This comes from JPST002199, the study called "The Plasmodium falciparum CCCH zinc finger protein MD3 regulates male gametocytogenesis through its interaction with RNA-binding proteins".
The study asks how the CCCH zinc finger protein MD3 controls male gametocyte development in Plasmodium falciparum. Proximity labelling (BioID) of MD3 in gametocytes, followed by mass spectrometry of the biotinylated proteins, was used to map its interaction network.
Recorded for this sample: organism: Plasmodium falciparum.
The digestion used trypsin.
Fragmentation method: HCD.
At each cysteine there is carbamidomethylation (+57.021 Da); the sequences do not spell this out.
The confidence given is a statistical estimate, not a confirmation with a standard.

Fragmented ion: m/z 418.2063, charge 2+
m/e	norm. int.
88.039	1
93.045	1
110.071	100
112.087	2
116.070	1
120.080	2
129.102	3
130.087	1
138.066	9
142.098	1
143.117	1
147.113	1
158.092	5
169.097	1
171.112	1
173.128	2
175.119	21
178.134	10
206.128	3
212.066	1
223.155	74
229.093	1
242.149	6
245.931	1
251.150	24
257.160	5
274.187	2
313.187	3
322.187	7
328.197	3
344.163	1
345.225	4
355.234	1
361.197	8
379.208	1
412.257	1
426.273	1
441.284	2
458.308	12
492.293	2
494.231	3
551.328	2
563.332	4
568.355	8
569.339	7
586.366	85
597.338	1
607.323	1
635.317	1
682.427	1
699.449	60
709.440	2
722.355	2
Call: NNLGDFR
Est. probability: 80%
Not ruled out: NNLDGFR 5%
Neutral mass: 834.398 Da
Annotated peaks for the leading candidate:
88.039	Imm-D
112.087	Imm-R-NH3
120.080	Imm-F
158.092	y1-NH3
175.119	y1
212.066	b2-NH3
229.093	b2
322.187	y2
494.231	y4
607.323	y5
Further peaks fit a co-eluting peptide: HLQLAVR (2+), giving b2 251.150, y2 274.187, y3 345.225, b3 379.208, y4 458.308, b4 492.293, b5 563.332, y5 586.366, y6 699.449